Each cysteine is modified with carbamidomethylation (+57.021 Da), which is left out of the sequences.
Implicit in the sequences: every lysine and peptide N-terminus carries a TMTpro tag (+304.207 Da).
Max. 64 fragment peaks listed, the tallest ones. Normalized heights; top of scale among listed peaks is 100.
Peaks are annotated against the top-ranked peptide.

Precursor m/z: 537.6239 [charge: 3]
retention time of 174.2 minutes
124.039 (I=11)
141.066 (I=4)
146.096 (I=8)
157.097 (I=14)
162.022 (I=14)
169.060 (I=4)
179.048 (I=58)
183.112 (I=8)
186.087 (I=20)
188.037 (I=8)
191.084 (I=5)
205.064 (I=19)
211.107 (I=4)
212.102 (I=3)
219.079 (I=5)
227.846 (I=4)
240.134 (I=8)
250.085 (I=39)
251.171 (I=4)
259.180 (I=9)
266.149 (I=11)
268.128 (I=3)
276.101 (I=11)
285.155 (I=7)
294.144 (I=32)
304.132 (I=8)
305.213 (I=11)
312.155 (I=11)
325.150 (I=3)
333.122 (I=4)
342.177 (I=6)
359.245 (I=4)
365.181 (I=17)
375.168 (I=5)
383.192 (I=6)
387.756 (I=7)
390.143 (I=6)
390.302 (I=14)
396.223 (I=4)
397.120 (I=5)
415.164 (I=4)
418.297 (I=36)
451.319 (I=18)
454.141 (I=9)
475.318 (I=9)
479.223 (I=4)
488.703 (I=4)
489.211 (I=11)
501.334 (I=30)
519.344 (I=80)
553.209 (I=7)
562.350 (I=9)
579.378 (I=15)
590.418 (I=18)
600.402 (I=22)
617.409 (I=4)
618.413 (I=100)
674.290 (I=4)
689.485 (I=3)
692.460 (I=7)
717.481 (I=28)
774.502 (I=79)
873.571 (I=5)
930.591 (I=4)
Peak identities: 618.413 is b3, 519.344 is b2, 774.502 is b5, 179.048 is y1, 250.085 is y2, 418.297 is b1, 501.334 is b2-H2O, 717.481 is b4, 600.402 is b3-H2O, 186.087 is internal-GQ, 205.064 is internal-GM(ox), 590.418 is a3, 157.097 is internal-VG, 390.302 is a1, 305.213 is whole tag, 489.211 is y5-CH4SO, 276.101 is internal-GM(ox)A, 454.141 is y4, 304.132 is internal-VGM(ox), 285.155 is internal-VGQ, 553.209 is y5, 390.143 is y4-CH4SO, 342.177 is internal-GVGQ, 397.120 is y3, 375.168 is internal-VGM(ox)A, 873.571 is b6, 191.084 is internal-M(ox)A-CO, 219.079 is internal-M(ox)A, 674.290 is y7-CH4SO, 930.591 is b7, 333.122 is y3-CH4SO, 689.485 is a4
Best candidate: ITVVGVGQVGM(ox)AC
Conf.: 0.99
Modifications: oxidation on M11
Precursor mass error: +0.4 ppm
Explained intensity: 72%
Bond coverage: 12 of 12
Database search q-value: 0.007
Organism: Homo sapiens
Order not shown by the fragments: none

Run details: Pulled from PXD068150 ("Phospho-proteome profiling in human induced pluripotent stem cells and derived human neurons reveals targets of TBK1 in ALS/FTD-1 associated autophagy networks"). The biological material was derived from Homo sapiens. Sample conditions: method: TMTpro 18-plex, Orbitrap HCD MS2. The proteins had been digested by trypsin. Fragment ions were generated by HCD.